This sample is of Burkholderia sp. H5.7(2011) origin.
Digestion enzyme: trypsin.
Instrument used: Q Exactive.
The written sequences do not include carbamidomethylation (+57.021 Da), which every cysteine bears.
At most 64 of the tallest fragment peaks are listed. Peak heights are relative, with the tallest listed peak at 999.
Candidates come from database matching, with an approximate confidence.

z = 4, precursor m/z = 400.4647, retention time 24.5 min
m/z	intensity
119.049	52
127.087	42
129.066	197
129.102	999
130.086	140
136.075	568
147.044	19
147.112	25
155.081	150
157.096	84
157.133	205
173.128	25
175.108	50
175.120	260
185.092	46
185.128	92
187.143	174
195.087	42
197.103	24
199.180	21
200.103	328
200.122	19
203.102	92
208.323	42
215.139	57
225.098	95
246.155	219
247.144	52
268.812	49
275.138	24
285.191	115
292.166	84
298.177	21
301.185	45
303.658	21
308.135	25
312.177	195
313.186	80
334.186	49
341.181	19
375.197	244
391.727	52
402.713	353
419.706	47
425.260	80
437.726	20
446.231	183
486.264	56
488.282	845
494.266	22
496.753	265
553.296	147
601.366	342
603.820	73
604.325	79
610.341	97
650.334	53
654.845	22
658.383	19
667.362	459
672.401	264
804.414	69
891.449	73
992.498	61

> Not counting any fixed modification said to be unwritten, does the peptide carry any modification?
No modification to report.

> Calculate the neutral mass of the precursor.
The value is 1597.830 Da, the product of (m/z − 1.00728) and 4.

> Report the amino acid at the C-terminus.
Arginine, i.e. R.

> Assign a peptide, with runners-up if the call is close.
#1 YKTTITSHGGQIHR | 99%

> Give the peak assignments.
136.075 (Imm-Y), 667.362 (y6), 402.713 (y7(2+)), 496.753 (y9(2+)), 175.120 (y1), 375.197 (b3-H2O), 312.177 (y2), 446.231 (y8(2+)), 553.296 (y10(2+)), 610.341 (y5), 292.166 (b2), 425.260 (y3), 604.325 (y11(2+)+i), 603.820 (y11(2+)), 891.449 (y8), 804.414 (y7), 992.498 (y9), 650.334 (y6-NH3), 268.812 (y7(3+)), 334.186 (y6(2+)), 275.138 (b2-NH3), 494.266 (b4)

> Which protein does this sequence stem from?
Small ribosomal subunit protein bS6 (rpsF, A0AA88Z6G7, Burkholderia cepacia), residues 25 to 38; it is shared, with other genes numbering 1.

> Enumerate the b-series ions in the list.
b2 and b4.